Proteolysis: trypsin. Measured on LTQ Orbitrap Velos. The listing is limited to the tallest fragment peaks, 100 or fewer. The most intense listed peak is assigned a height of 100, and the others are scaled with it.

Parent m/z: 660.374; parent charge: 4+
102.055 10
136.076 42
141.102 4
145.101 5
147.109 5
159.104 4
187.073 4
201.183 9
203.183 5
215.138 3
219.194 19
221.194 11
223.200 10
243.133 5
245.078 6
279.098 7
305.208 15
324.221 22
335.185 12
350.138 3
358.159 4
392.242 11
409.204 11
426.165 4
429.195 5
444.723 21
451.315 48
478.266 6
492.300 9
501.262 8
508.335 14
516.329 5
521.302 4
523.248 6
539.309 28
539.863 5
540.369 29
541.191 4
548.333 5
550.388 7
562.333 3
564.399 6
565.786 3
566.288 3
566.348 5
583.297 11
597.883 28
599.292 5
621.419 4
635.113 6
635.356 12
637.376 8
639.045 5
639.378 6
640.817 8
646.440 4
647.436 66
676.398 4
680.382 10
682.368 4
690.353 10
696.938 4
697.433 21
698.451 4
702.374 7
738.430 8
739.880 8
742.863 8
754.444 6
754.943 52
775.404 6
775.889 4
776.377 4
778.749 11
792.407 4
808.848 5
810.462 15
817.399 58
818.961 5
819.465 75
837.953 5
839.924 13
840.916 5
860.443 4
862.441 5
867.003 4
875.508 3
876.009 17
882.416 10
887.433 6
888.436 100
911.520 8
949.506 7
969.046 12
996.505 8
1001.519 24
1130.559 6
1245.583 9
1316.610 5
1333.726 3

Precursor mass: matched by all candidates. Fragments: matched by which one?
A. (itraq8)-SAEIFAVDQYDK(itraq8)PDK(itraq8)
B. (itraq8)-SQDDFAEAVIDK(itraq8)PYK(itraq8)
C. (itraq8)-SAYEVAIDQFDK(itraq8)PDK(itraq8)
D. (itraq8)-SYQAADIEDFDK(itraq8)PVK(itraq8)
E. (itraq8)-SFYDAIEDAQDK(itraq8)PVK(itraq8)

Answer: E, (itraq8)-SFYDAIEDAQDK(itraq8)PVK(itraq8). Ion matches (b and y): 3 for A, 2 for B, 3 for C, 8 for D and 22 for E.

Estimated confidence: 0.90
Identified fragments:
y1+ +K(itraq8) 451.315
y2+ +V 550.388
y3+ +P 647.436
y3++ 324.221
y4++ +K(itraq8) 540.369
y5++ +D 597.883
y7++ +AQ 697.433
y8++ +D 754.943
y9++ +E 819.465
y10++ +I 876.009
y11++ +A 911.520
y12++ +D 969.046
b1+ +(itraq8)-S 392.242
b2+ +F 539.309
b3+ +Y 702.374
b4+ +D 817.399
b5+ +A 888.436
b6+ +I 1001.519
b7+ +E 1130.559
b8+ +D 1245.583
b9+ +A 1316.610
b12++ +QDK(itraq8) 996.505
y9-H2O++ 810.462
y10-H2O++ 867.003
b2-H2O+ 521.302
a5+ 860.443
int IE-CO 215.138
int IE 243.133
int YD 279.098
int IED 358.159
int FYD 426.165
int DAIE 429.195
int DK(itraq8) 548.333
immonium E 102.055
immonium Y 136.076
tag ion 305.208